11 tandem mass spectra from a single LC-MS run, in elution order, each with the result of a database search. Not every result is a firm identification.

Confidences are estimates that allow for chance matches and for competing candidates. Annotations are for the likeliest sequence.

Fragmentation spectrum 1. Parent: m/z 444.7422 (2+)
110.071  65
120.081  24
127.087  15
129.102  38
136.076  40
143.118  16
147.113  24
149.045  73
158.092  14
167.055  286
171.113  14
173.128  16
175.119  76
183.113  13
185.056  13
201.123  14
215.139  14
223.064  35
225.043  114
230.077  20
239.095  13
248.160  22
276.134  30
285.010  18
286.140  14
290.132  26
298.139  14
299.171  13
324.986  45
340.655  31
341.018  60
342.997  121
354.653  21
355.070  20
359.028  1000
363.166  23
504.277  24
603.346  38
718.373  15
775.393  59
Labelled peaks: a(2) 143.12 | y(1)-17 158.09 | b(2) 171.11 | y(1) 175.12 | b(3) 286.14 | y(4) 504.28 | y(5) 603.35 | y(6) 718.37 | y(7) 775.39
Putative peptide: IGDVTVER
ID confidence: 0.90
Mass error: -1.6 ppm
Explained intensity: 11%
Protein's organism: Scylla paramamosain

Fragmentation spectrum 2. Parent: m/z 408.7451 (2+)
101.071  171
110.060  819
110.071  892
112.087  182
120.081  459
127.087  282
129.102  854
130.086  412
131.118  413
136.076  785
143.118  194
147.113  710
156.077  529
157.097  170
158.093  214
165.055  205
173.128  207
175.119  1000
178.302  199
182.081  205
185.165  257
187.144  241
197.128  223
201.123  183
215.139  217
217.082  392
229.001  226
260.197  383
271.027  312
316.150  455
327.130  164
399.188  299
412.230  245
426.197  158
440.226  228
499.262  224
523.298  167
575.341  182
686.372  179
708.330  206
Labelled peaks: immonium Q 101.07 | y(1)-18 129.10 | y(1)-17 130.09 | y(1) 147.11 | y(2) 260.20 | y(5) 575.34 | y(6)-17 686.37
Putative peptide: LQTDVIK
ID confidence: 0.50
Close rivals: LQSDLLK [0.40]
More than one peptide fits the precursor and some of the fragments.

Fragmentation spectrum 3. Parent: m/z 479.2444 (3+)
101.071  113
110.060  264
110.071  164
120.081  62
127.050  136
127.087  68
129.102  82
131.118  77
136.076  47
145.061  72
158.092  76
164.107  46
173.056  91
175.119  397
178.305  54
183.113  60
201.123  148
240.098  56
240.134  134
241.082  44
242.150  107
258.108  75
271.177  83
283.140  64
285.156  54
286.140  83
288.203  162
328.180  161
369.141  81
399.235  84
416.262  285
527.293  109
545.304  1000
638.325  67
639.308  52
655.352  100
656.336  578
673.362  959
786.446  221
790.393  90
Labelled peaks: nothing assigned
Putative peptide: none found

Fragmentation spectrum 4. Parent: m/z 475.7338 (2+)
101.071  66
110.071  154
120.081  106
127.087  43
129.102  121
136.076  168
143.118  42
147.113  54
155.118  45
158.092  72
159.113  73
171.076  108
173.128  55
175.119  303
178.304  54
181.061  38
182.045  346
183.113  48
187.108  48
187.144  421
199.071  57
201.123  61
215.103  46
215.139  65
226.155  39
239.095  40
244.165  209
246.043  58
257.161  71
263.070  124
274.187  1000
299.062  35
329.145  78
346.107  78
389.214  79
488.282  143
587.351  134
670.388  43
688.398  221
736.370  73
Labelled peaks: y(1)-17 158.09 | internal-TV-28 173.13 | y(1) 175.12 | internal-TV-18 183.11 | internal-VD-28 187.11 | b(2)-64 199.07 | internal-TV 201.12 | internal-VD 215.10 | y(2)-17 257.16 | b(2) 263.07 | y(2) 274.19 | b(3)-18 346.11 | y(3) 389.21 | y(4) 488.28 | y(5) 587.35 | y(6)-18 670.39 | y(6) 688.40
Putative peptide: DM[Oxidation]TVVDVR
ID confidence: 0.98
Mass error: -0.9 ppm
Explained intensity: 51%
Protein's organism: Scylla paramamosain

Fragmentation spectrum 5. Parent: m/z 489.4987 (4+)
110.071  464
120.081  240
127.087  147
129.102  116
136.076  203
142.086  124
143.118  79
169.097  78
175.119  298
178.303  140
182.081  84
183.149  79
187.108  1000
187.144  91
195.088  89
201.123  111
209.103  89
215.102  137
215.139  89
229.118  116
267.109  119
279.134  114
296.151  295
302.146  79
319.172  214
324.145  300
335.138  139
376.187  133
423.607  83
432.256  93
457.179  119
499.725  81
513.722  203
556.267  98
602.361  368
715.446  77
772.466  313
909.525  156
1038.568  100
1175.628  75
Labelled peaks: nothing assigned
Putative peptide: unassigned

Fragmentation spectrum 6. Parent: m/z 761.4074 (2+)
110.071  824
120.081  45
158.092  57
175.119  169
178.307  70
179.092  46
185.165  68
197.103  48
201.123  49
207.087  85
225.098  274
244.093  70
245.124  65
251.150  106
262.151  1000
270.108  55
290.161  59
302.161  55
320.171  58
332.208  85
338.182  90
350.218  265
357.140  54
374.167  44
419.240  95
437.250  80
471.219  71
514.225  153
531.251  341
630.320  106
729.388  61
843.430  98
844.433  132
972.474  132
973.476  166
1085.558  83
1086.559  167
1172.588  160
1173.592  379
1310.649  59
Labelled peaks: immonium H 110.07 | y(1)-17 158.09 | y(1) 175.12 | a(2) 185.17 | internal-HS-28 197.10 | internal-SI 201.12 | internal-HS-18 207.09 | internal-HS 225.10 | internal-EN 244.09 | y(2)-17 245.12 | internal-LH 251.15 | y(2) 262.15 | internal-PGD 270.11 | internal-LHS-18 320.17 | b(3)-18 332.21 | internal-LHS 338.18 | b(3) 350.22 | internal-PGDS 357.14 | b(4)-18 419.24 | b(4) 437.25 | y(5)-17 514.23 | y(5) 531.25 | y(6) 630.32 | y(7) 729.39 | y(8) 843.43 | y(9) 972.47 | y(10) 1085.56 | y(11) 1172.59
Putative peptide: VLHSIENVVPGDSR
ID confidence: 0.99
Mass error: +3.6 ppm
Explained intensity: 79%
Protein's organism: Scylla paramamosain

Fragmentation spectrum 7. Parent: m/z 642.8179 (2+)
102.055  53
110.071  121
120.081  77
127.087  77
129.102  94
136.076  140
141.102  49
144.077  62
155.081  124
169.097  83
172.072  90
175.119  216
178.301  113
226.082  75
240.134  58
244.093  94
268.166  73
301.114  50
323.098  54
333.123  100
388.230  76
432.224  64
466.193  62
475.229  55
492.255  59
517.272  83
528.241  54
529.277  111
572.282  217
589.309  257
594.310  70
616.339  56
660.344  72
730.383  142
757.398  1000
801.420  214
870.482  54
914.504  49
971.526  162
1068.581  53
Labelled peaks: immonium E 102.06 | internal-PG-28 127.09 | immonium Y 136.08 | internal-PA-28 141.10 | a(2) 144.08 | internal-PG 155.08 | internal-PA 169.10 | b(2) 172.07 | y(1) 175.12 | internal-NE-18 226.08 | internal-NE 244.09 | b(3) 301.11 | y(4)-17 475.23 | y(4) 492.26 | b(5) 528.24 | y(5)-17 572.28 | y(5) 589.31 | y(6) 660.34 | y(7) 757.40 | y(8) 870.48
Putative peptide: GNENLPAPPGYR
ID confidence: 0.98
Mass error: -3.6 ppm
Explained intensity: 61%
Protein's organism: Scylla paramamosain

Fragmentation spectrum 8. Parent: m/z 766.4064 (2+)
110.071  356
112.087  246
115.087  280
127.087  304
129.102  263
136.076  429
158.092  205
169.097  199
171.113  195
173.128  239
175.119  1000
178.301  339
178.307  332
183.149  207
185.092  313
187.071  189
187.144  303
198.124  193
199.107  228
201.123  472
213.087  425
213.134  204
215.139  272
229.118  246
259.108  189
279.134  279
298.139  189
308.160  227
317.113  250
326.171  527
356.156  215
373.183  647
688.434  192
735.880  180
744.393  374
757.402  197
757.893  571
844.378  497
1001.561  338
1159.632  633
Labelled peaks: immonium R-17 112.09 | y(1)-17 158.09 | y(1) 175.12 | b(3)-17 356.16 | b(3) 373.18 | y(6) 688.43 | prec-18^2 757.40 | prec-17^2 757.89 | b(8) 844.38 | y(9) 1001.56 | y(11) 1159.63
Putative peptide: RTDGTPSEISVTLR
ID confidence: 0.90
Mass error: -1.3 ppm
Explained intensity: 37%

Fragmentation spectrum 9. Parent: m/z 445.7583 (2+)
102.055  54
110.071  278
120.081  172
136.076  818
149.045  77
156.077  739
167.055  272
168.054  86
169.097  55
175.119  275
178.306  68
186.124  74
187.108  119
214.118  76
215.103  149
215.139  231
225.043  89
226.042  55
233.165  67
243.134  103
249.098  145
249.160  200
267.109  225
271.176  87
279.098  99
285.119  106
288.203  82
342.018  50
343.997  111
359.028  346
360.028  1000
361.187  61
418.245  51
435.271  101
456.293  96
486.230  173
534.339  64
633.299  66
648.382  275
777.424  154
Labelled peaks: immonium E 102.06 | immonium F 120.08 | y(1) 175.12 | a(2) 215.14 | b(2) 243.13 | y(2)-17 271.18 | y(2) 288.20 | internal-NVF 361.19 | y(3)-17 418.25 | y(3) 435.27 | y(4) 534.34 | y(5) 648.38 | y(6) 777.42
Putative peptide: LENVFIR
ID confidence: 0.98
Mass error: -0.1 ppm
Explained intensity: 23%

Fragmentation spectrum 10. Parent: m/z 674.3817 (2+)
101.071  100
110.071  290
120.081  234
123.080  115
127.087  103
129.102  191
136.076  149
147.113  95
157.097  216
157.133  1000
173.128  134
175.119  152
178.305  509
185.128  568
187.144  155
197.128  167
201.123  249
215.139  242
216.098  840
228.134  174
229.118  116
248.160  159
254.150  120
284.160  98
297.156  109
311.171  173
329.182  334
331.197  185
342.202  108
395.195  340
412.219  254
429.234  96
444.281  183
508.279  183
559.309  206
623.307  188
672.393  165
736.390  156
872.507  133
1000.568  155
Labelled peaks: y(1)-18 129.10 | y(1) 147.11 | a(2) 157.13 | b(2) 185.13 | internal-GAS 216.10 | internal-VGA 228.13 | y(2) 248.16 | internal-GASL 329.18 | y(3)-64 331.20 | internal-LID 342.20 | y(3) 395.20 | internal-SLID 429.23 | y(4)-64 444.28 | y(4) 508.28 | y(5)-64 559.31 | y(5) 623.31 | y(6)-64 672.39 | y(6) 736.39 | y(8)-64 872.51 | y(10)-64 1000.57
Putative peptide: AIVGASLIDIM[Oxidation]TK
ID confidence: 0.99
Mass error: +0.7 ppm
Explained intensity: 60%
Protein's organism: Scylla paramamosain

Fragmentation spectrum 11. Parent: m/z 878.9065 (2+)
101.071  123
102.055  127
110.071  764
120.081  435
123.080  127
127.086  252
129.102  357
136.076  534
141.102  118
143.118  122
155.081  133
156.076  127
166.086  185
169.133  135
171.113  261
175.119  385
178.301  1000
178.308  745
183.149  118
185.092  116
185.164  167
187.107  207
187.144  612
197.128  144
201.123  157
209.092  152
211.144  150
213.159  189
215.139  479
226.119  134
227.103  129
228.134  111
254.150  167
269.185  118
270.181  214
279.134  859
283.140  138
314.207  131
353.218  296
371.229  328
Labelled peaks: nothing assigned
Putative peptide: not identified

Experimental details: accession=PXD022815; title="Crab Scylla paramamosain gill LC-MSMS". The specimen is from Scylla paramamosain. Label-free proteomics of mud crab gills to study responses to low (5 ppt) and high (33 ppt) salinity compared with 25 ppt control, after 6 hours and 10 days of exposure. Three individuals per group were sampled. Protein cleavage by trypsin. Spectra were acquired by HCD fragmentation; the instrument was Orbitrap Fusion Lumos.